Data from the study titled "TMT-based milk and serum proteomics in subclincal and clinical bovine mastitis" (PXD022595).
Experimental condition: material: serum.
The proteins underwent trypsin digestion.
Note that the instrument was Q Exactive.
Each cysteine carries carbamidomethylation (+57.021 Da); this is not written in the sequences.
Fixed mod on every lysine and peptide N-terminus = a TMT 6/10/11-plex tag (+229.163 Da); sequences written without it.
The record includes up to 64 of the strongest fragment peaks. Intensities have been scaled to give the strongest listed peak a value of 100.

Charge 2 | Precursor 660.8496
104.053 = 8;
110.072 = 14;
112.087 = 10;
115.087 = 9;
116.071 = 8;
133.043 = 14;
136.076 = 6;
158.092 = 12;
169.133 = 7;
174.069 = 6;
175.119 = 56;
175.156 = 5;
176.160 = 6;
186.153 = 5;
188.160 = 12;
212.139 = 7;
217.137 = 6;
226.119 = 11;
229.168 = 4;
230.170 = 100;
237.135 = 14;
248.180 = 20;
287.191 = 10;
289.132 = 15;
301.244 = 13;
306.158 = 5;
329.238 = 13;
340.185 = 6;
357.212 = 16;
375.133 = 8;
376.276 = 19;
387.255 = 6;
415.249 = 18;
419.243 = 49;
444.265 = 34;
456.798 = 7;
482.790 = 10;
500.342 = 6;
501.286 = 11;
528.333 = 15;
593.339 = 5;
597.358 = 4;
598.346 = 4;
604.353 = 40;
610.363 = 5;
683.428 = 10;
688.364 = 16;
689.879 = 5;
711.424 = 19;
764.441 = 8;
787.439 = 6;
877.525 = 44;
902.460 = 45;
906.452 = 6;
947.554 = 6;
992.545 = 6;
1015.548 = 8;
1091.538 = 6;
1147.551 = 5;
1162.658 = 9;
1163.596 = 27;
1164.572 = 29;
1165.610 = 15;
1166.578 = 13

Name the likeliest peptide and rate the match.
GQLCVDLMR
Probability correct: 0.99

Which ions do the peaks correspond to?
104.053 -> imm. M; 112.087 -> imm. R-NH3; 133.043 -> imm. C(cam); 158.092 -> y1-NH3; 175.119 -> y1; 230.170 -> cleaved tag; 287.191 -> b1; 289.132 -> y2-NH3; 306.158 -> y2; 375.133 -> internal CVD; 387.255 -> a2; 415.249 -> b2; 419.243 -> y3; 500.342 -> a3; 528.333 -> b3; 688.364 -> b4; 787.439 -> b5; 902.460 -> b6; 906.452 -> y7; 1015.548 -> b7